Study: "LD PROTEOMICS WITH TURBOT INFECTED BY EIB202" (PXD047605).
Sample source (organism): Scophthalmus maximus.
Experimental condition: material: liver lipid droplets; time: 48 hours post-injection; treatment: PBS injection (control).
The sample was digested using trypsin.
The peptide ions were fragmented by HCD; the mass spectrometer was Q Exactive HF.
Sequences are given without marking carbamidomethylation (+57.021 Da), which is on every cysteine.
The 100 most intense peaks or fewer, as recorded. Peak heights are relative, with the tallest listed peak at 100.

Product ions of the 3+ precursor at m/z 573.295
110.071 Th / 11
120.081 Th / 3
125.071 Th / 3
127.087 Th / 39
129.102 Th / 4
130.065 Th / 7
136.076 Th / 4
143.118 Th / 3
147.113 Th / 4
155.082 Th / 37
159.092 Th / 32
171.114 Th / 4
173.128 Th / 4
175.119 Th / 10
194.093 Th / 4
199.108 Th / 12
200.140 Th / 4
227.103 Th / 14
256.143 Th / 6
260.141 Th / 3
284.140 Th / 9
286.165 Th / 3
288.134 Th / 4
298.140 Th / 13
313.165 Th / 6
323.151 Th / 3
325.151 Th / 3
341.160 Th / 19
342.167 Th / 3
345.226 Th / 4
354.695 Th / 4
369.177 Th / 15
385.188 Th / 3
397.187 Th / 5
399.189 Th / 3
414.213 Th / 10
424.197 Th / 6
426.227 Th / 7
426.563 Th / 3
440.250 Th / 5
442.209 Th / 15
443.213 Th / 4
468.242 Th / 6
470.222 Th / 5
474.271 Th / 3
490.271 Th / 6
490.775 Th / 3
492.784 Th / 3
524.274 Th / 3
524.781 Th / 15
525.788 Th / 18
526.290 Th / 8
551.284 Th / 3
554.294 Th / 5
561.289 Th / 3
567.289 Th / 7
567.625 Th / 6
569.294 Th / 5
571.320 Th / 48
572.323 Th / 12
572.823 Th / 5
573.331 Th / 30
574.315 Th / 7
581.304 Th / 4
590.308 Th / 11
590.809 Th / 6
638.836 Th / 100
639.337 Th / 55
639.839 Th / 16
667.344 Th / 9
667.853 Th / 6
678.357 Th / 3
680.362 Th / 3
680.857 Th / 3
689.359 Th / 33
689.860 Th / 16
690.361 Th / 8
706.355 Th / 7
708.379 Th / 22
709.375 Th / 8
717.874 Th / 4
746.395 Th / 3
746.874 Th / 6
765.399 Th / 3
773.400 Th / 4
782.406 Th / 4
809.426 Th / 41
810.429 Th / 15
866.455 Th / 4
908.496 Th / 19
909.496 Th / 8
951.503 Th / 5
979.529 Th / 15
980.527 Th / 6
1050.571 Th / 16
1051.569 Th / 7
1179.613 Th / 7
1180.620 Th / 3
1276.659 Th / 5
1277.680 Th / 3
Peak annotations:
| m/z | ion |
|---|---|
| 175.119 | y(1) |
| 345.226 | y(3) |
| 474.271 | y(4) |
| 571.320 | y(5) |
| 286.165 | y(5)^2 |
| 708.379 | y(6) |
| 354.695 | y(6)^2 |
| 809.426 | y(7) |
| 908.496 | y(8) |
| 979.529 | y(9) |
| 490.271 | y(9)^2 |
| 1050.571 | y(10) |
| 525.788 | y(10)^2 |
| 1179.613 | y(11) |
| 590.308 | y(11)^2 |
| 1276.659 | y(12) |
| 638.836 | y(12)^2 |
| 689.359 | y(13)^2 |
| 782.406 | y(14)^2 |
| 155.082 | b(2) |
| 341.160 | b(3) |
| 442.209 | b(4) |
| 554.294 | y(5)-NH3 |
| 581.304 | y(11)-H2O^2 |
| 680.362 | y(13)-H2O^2 |
| 773.400 | y(14)-H2O^2 |
| 323.151 | b(3)-H2O |
| 424.197 | b(4)-H2O |
| 127.087 | a(2) |
| 313.165 | a(3) |
| 414.213 | a(4) |
| 567.289 | precursor-H2O^3 |
| 143.118 | internal AV-CO |
| 171.114 | internal AV |
| 199.108 | internal TP |
| 227.103 | internal PE |
| 256.143 | internal PW-CO |
| 260.141 | internal WT-CO |
| 284.140 | internal PW |
| 288.134 | internal WT |
| 298.140 | internal PEA |
| 369.177 | internal PEAA |
| 385.188 | internal PWT |
| 399.189 | internal TPEA |
| 468.242 | internal PEAAV |
| 569.294 | internal PEAAVT |
| 110.071 | imm(H) |
| 159.092 | imm(W) |
| 342.167 | b(3) M+1 |
| 443.213 | b(4) M+1 |
| 490.775 | y(9)^2 M+1 |
| 526.290 | y(10)^2 M+1 |
| 567.625 | precursor-H2O^3 M+1 |
| 572.323 | y(5) M+1 |
| 590.809 | y(11)^2 M+1 |
| 639.337 | y(12)^2 M+1 |
| 639.839 | y(12)^2 M+2 |
| 689.860 | y(13)^2 M+1 |
| 690.361 | y(13)^2 M+2 |
| 810.429 | y(7) M+1 |
| 909.496 | y(8) M+1 |
| 980.527 | y(9) M+1 |
| 1051.569 | y(10) M+1 |
| 1180.620 | y(11) M+1 |
Peptide matches: {"GPWTPEAAVTHPEAVR": "secure, 99%"}
Chemical formula: C77H116N22O23
Calculated monoisotopic mass: 1716.8584 Da
Explained intensity: 81%
Bond coverage: 13 of 15
Residues whose order the peaks leave open: G1-P2, A14-V15